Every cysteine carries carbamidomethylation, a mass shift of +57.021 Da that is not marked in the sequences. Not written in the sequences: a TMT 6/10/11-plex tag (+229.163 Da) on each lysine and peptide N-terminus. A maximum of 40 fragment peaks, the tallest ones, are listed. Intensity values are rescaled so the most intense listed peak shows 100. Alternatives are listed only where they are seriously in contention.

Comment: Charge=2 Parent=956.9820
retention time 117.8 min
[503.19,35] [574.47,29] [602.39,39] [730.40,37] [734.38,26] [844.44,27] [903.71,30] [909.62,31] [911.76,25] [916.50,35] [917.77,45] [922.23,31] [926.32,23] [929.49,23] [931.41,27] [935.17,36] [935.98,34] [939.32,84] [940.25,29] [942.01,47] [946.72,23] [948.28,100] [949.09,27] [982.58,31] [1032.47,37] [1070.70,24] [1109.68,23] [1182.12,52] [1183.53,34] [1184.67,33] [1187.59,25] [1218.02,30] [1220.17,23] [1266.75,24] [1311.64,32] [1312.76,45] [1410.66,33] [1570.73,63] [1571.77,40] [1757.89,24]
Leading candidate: ICVQNSTFSATWNR, firm
PTMs: only the fixed ones | Chemical formula: C80[13C]4H130N23[15N]O25S | Precursor error: +1.6 ppm | Intensity explained: 43% | Source protein: Large ribosomal subunit protein mL37 (MRPL37, Q9BZE1) | Location: 202-215 | Measured neutral mass: 1911.949 Da | Stretches of unproven order: A10-R14
Labelled peaks: 503.19 (b2); 574.47 (a3); 602.39 (b3); 730.40 (b4); 734.38 (y6); 844.44 (b5); 931.41 (b6); 948.28 (prec-H2O^2); 982.58 (y8); 1032.47 (b7); 1183.53 (y10); 1266.75 (b9); 1311.64 (y11); 1410.66 (y12); 1570.73 (y13); 1571.77 (y13 isotope)

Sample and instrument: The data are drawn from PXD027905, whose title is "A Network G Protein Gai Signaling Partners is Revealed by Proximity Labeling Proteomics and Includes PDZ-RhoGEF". The material is from Homo sapiens. Proteolysis was carried out with trypsin. Data were collected with CID fragmentation on Orbitrap Fusion. Fragment m/z values are accurate only to about 0.5.